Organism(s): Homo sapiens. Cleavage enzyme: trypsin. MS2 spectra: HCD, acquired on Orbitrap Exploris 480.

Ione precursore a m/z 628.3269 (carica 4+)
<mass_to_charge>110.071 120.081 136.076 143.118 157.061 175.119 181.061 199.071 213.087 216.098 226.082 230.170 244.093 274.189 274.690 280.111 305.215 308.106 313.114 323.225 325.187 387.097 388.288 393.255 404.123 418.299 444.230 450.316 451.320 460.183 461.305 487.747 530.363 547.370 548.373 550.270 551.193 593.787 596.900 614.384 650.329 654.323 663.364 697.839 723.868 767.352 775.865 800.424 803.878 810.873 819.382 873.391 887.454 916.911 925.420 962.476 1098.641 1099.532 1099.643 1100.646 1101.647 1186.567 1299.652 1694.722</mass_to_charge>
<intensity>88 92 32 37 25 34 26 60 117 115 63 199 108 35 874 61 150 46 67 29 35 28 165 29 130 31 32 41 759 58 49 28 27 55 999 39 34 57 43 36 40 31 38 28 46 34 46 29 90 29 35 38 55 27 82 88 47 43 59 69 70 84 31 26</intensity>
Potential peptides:
  NEC[+57.0215]FLSHK[+304.2071]DDSPDLPK[+304.2071] - 99%
Theoretical neutral mass: 2509.2768 Da
Precursor mass error: +0.7 ppm
Explained intensity: 66%
Backbone bonds with an ion: 8 of 15
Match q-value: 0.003
From protein: Albumin (ALB, P02769)
Protein's organism: Bos taurus
Peaks accounted for: 110.071 is immonium H, 120.081 is immonium F, 213.087 is int PD, 216.098 is a2, 226.082 is b2-18, 244.093 is b2, 274.690 is y2^2+, 280.111 is int C[+57.0215]F-28, 305.215 is intact tag, 308.106 is int C[+57.0215]F, 387.097 is b3-17, 404.123 is b3, 451.320 is y1, 530.363 is y2-18, 548.373 is y2, 551.193 is b4, 663.364 is int K[+304.2071]DD, 767.352 is b10-17^2+, 775.865 is b10^2+, 800.424 is int HK[+304.2071]DD, 810.873 is b11-17^2+, 819.382 is b11^2+, 916.911 is b13-17^2+, 925.420 is b13^2+